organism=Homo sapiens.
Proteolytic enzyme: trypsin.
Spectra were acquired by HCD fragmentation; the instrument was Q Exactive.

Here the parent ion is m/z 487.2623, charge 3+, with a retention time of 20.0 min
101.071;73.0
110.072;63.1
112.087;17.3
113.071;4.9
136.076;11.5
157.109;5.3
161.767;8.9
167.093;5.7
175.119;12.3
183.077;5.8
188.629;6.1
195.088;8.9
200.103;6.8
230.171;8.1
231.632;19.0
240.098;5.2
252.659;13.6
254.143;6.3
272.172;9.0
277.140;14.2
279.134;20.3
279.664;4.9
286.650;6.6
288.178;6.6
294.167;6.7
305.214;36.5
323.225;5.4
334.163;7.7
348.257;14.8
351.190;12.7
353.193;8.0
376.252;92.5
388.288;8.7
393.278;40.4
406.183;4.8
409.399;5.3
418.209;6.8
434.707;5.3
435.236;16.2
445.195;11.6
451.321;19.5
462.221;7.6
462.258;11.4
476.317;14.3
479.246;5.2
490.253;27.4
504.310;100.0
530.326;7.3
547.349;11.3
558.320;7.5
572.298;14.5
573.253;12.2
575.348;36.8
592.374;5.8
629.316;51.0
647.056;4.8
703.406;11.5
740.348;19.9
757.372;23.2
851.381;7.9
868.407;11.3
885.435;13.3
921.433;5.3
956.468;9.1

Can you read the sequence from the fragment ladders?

The precursor ion at m/z 487.2623 carries charge 3+, so its neutral mass is 1458.765 Da.

Reading from the C-terminal end, the y series starts at water plus a proton (19.018):
y2 279.134: +260.116 = maybe L/I + M(+15.99), or P + Y; order not shown
y3 435.236: +156.102 = R
y4 572.298: +137.062 = H
y5 629.316: +57.018 = G
y6 757.372: +128.056 = Q
y7 885.435: +128.063 = Q
y8 956.468: +71.033 = A
Final y -> MH+: 503.30 = maybe A + Q, after taking off the terminal +304.21; order not shown

The b ions, taken from the N-terminus, build up from a proton (1.007):
b1 376.252: +375.245 = A with the terminal +304.21
b2 504.310: +128.058 = Q
b3 575.348: +71.038 = A
b4 703.406: +128.058 = Q

So far the sequence reads (+304.21)-AQAQQGHR<260.116>, with masses in place of the unread parts.

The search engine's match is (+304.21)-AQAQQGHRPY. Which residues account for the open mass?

The gap of 260.116 is PY, calculated 260.116.
The whole peptide comes to 1458.765 Da, against 1458.765 measured.

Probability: 0.99
Interpreted peaks: [(504.310, "b2"), (376.252, "b1"), (101.071, "Imm-Q"), (110.072, "Imm-H"), (629.316, "y5"), (575.348, "b3"), (305.214, "cleaved tag"), (757.372, "y6"), (279.134, "y2"), (740.348, "y6-NH3"), (112.087, "Imm-R-NH3"), (435.236, "y3"), (348.257, "a1"), (572.298, "y4"), (476.317, "a2"), (885.435, "y7"), (351.190, "int(GHR)"), (136.076, "Imm-Y"), (703.406, "b4"), (547.349, "a3"), (868.407, "y7-NH3"), (956.468, "y8"), (195.088, "int(GH)"), (558.320, "b3-NH3"), (418.209, "y3-NH3"), (200.103, "int(QA)"), (294.167, "int(HR)"), (286.650, "y4 2+"), (167.093, "int(GH-CO)"), (434.707, "y7-NH3 2+"), (479.246, "int(QGHR)")]